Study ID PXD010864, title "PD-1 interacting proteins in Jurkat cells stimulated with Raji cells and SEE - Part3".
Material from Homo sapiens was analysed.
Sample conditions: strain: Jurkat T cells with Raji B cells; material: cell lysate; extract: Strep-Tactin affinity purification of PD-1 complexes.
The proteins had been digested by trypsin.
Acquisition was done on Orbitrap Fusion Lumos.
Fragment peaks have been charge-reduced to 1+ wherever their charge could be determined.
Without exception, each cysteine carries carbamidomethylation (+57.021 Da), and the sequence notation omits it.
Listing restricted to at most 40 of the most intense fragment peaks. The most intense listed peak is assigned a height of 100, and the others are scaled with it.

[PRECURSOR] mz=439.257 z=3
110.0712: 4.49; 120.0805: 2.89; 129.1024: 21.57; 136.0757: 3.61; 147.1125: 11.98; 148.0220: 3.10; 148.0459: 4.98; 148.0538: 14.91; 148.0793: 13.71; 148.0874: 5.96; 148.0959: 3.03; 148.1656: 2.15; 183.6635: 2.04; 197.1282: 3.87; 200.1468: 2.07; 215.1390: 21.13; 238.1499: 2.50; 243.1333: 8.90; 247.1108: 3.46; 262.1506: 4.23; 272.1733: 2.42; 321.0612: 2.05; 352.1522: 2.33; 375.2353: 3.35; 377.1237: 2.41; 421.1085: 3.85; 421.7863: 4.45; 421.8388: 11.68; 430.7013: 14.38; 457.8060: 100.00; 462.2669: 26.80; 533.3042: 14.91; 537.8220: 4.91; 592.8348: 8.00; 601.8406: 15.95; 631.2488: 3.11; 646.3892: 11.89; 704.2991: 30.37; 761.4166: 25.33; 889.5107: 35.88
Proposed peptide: LEALKDLASLSR (0.99)
Formula: C57H102N16O19; Explained intensity: 38%; Bond coverage: 9 of 11; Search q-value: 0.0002; Residues whose order the peaks leave open: A3-L4, S11-R12
Peaks accounted for: 262.1506 -> y2, 375.2353 -> y3, 462.2669 -> y4, 533.3042 -> y5, 646.3892 -> y6, 761.4166 -> y7, 889.5107 -> y8, 601.8406 -> y11 2+, 243.1333 -> b2, 592.8348 -> y11-H2O 2+, 215.1390 -> a2